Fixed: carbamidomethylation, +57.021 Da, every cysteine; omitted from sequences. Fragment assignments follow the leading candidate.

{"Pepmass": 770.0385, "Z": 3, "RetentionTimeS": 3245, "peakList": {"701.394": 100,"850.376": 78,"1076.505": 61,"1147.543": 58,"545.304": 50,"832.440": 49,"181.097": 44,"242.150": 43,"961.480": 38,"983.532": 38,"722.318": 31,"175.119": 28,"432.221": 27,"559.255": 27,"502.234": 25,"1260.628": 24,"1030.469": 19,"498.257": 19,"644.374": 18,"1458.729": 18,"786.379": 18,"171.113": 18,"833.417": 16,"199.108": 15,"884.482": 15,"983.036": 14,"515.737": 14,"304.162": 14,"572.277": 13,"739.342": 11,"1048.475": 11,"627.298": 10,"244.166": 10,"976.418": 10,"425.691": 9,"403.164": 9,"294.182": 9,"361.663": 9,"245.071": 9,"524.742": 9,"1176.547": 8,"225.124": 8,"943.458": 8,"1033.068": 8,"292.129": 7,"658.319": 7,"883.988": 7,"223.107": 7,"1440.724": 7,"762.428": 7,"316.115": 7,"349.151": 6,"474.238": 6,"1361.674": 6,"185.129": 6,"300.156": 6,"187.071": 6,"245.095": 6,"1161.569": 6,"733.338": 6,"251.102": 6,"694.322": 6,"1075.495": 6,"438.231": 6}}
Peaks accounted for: 171.113 internal AV, 175.119 y1, 181.097 b2-CH4SO, 185.129 internal LA, 187.071 internal AD, 199.108 internal PT, 242.150 internal LQ, 245.095 b2, 292.129 internal YQ, 300.156 internal LAD, 304.162 y2, 316.115 internal ADE, 349.151 internal GYQ, 403.164 b4, 432.221 y3, 438.231 b5-CH4SO, 474.238 a5, 498.257 internal PTLAD, 502.234 b5, 545.304 y4, 559.255 b6, 627.298 internal PTLADE, 644.374 y5, 658.319 b7-CH4SO, 694.322 a7, 701.394 y6, 722.318 b7, 786.379 b8-CH4SO, 832.440 y7, 850.376 b8, 943.458 y8-H2O, 961.480 y8, 1030.469 b10-H2O, 1048.475 b10, 1076.505 y9, 1147.543 y10, 1161.569 b11, 1260.628 y11, 1361.674 y12, 1440.724 y13-H2O, 1458.729 y13
Likeliest peptide: M[+15.9949]PSAVGYQPTLADEMGVLQER, 0.98
Modified residues: oxidation on M1
Precursor error: +2.7 ppm
Share of listed intensity explained: 79%
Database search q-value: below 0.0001
Protein match: ATP synthase subunit beta (atpD, Q0RDB4)
Residues: 281-301
Observed mass: 2307.094 Da
Order not fixed by the main ion series: M1-P2, S3-A4

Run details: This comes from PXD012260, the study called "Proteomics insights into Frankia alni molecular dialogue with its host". The material is from Frankia alni ACN14a. Sample details: strain: ACN14a. Proteolytic enzyme: trypsin. The experiment used Q Exactive as its mass spectrometer.